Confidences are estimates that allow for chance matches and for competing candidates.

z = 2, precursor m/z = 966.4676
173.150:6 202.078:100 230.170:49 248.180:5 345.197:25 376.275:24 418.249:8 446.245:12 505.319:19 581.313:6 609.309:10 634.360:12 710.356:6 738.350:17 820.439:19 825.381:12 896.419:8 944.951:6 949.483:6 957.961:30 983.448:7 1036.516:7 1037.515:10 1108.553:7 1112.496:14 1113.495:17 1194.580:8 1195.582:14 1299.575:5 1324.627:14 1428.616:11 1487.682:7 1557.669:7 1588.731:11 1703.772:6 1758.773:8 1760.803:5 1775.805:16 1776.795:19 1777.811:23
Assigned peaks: intact tag = 230.170, b1 = 345.197, y1 = 376.275, a2 = 418.249, b2 = 446.245, y2 = 505.319, a3 = 581.313, b3 = 609.309, y3 = 634.360, a4 = 710.356, b4 = 738.350, y4 = 820.439, b5 = 825.381, b6 = 896.419, y5 = 949.483, precursor-NH3^2 = 957.961, b7 = 983.448, y6 = 1036.516, b8 = 1112.496, b8+i = 1113.495, y8 = 1194.580
Leading candidate: [+229.1629]-DTYESASEWEEK[+229.1629] (99%)
Calculated mass: 1930.9202 Da | Mass error: +0.2 ppm | Intensity explained: 53% | Cleavages seen: 11 of 11 | Protein: Phosphoenolpyruvate carboxykinase (ATP) (pckA, A0A411DR61) | Protein positions: 491-502 | Precursor neutral mass: 1930.921 Da

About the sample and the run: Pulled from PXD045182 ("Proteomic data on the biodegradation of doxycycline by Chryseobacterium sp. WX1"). This one is from Chryseobacterium sp. P567. Protease used: trypsin. MS instrument: Orbitrap Exploris 480 | fragmentation: HCD.